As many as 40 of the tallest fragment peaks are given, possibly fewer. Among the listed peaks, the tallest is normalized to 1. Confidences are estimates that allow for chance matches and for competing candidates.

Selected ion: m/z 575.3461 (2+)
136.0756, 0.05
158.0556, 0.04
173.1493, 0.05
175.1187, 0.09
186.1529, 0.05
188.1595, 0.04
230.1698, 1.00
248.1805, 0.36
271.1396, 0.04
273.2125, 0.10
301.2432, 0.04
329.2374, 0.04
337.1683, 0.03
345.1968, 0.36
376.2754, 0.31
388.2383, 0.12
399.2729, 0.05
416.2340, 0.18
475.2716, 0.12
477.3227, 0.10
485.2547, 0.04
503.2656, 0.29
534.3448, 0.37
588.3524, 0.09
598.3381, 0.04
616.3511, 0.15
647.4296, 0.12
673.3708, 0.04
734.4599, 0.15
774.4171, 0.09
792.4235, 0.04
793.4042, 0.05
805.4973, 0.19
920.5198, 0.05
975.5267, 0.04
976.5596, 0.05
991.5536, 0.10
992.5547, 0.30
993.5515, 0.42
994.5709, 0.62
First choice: (tmt)-DASIGTK(tmt) [0.99]
Modifications: a TMT 6/10/11-plex tag on the N-terminus and a TMT 6/10/11-plex tag on K7
Formula: C44[13C]8H90N10[15N]2O16
Theoretical neutral mass: 1148.6807 Da
Share of listed intensity explained: 58%
Source protein: Inter-alpha-trypsin inhibitor heavy chain H3 (ITIH3, Q06033)
Protein's organism: Homo sapiens
Observed mass: 1148.678 Da
Residues the ladder does not order: none
Ion assignments: tag ion = 230.1698, b1 = 345.1968, y1 = 376.2754, a2 = 388.2383, b2 = 416.2340, a3 = 475.2716, y2 = 477.3227, b3-H2O = 485.2547, b3 = 503.2656, y3 = 534.3448, a4 = 588.3524, b4-H2O = 598.3381, b4 = 616.3511, y4 = 647.4296, b5 = 673.3708, y5 = 734.4599, b6 = 774.4171, y6 = 805.4973

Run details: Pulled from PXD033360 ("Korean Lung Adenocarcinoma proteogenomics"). This one is from Homo sapiens. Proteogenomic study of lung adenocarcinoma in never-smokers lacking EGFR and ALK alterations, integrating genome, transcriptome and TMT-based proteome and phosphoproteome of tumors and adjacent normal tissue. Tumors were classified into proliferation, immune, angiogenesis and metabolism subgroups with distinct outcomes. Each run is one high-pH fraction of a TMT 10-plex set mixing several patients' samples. Recorded for this sample: material: lung tissue; clinical group: never-smoker lung adenocarcinoma without EGFR or ALK alteration; extract: tryptic peptides, high-pH reversed-phase fraction, global proteome; fraction: 14. Proteins were proteolysed with trypsin. The spectra come from Q Exactive, and fragmentation was by HCD.